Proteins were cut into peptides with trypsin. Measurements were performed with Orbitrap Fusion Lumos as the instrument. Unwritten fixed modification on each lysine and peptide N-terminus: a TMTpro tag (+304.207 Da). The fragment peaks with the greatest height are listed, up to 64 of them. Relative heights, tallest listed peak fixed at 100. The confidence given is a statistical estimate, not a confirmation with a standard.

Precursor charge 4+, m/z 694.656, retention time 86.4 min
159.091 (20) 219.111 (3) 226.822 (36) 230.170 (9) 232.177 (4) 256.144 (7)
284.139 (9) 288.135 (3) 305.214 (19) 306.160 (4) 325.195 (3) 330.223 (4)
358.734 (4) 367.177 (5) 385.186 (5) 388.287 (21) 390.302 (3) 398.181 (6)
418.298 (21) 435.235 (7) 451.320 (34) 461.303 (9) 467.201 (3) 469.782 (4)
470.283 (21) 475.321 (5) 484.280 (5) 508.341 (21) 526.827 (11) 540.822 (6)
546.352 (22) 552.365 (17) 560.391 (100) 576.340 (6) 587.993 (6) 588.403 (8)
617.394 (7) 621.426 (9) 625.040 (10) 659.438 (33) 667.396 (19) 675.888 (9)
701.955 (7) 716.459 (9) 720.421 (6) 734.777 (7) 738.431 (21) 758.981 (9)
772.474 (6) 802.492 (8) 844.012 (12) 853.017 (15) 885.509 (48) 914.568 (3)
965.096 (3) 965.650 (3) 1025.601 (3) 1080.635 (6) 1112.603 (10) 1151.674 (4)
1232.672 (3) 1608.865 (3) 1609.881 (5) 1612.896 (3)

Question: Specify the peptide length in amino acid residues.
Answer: The peptide is 16 residues long.

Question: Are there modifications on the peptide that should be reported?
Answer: Yes. To report: deamidation on N14.

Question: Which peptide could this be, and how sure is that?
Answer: LGIVKPWNSTWFAN(+0.98)TK, high

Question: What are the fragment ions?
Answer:
560.391  b5++
885.509  y5
451.320  y1
738.431  y4
418.298  b1
159.091  imm(W)
305.214  tag ion
667.396  y3
552.365  y2
853.017  b10++
844.012  b10-H2O++
284.139  int(PW)
758.981  b8++
588.403  b3
802.492  b9++
701.955  b7++
256.144  int(PW-CO)
398.181  int(PWN)
720.421  y4-H2O
475.321  b2
325.195  y3-H2O++
390.302  a1
288.135  int(TW)
219.111  int(FA)

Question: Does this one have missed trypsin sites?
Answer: None.

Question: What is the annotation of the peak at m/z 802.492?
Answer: Ion b9++ is the peak at m/z 802.492: the first 9 residues (LGIVKPWNS), charge 2+.

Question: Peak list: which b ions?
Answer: b1, b2, b3, b5, b7, b8, b9 and b10.